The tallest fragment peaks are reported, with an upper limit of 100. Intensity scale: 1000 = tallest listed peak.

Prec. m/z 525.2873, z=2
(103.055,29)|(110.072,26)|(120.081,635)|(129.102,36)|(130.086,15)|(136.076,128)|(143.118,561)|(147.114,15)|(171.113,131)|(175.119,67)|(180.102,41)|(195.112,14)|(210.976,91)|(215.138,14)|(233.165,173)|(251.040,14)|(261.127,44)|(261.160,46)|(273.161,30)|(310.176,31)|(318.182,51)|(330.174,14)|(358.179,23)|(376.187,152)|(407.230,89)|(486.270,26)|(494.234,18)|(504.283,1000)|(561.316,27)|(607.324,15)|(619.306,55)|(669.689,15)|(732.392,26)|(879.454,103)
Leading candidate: GIFLDPPYK (firm, 99%)
PTMs: none
Formula: C52H76N10O13
Theoretical neutral mass: 1048.5593 Da
Precursor error: +0.7 ppm
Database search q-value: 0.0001
Organism: Bacillus subtilis
Peak assignments: 120.081: immonium F; 129.102: y1-18; 130.086: y1-17; 136.076: immonium Y; 143.118: a2; 147.114: y1; 171.113: b2; 195.112: internal-PP; 233.165: internal-IF-28; 261.160: internal-IF; 310.176: y2; 318.182: b3; 358.179: internal-PPY; 376.187: internal-FLD; 407.230: y3; 486.270: y4-18; 504.283: y4; 619.306: y5; 732.392: y6; 879.454: y7

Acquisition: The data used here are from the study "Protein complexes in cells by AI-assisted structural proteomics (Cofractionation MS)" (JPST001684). The sample is from Bacillus subtilis subsp. subtilis str. 168. Sample conditions: strain: 168. Proteins were subjected to digestion with trypsin. Mass spectrometer used: Q Exactive.